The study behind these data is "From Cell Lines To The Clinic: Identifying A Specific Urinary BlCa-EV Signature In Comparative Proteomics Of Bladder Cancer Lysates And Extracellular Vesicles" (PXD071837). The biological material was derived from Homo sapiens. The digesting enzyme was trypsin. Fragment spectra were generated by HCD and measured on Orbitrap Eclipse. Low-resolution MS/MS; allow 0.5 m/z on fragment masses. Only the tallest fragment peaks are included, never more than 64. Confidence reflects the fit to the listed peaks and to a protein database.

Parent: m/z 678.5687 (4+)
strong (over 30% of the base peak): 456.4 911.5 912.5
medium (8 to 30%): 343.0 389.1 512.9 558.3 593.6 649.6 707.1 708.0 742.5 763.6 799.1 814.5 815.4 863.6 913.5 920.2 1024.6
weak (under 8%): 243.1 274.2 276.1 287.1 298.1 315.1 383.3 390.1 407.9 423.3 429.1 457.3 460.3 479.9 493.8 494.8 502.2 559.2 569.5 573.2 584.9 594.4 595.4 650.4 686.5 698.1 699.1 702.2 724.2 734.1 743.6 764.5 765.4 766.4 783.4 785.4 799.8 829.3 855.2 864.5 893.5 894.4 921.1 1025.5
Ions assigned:
765.4 → y7
593.6 → y11^2
799.1 → y15^2
855.2 → b8
558.3 → b10^2 +YP
763.6 → b14^2
1024.6 → b19^2
894.4 → y8-H2O
707.1 → y13^2 or b13^2
766.4 → y7 13C
Assignment: SDESAMSFYPPSLNDASFTLIGFSK
Assignment confidence: 90%
Other candidates: nothing close
Modifications: none
Theoretical neutral mass: 2710.2472 Da
Mass error: -0.6 ppm
Matched intensity: 17%
Source protein: Mitochondrial protein C2orf69 (C2orf69, Q8N8R5)
Protein positions: 241-265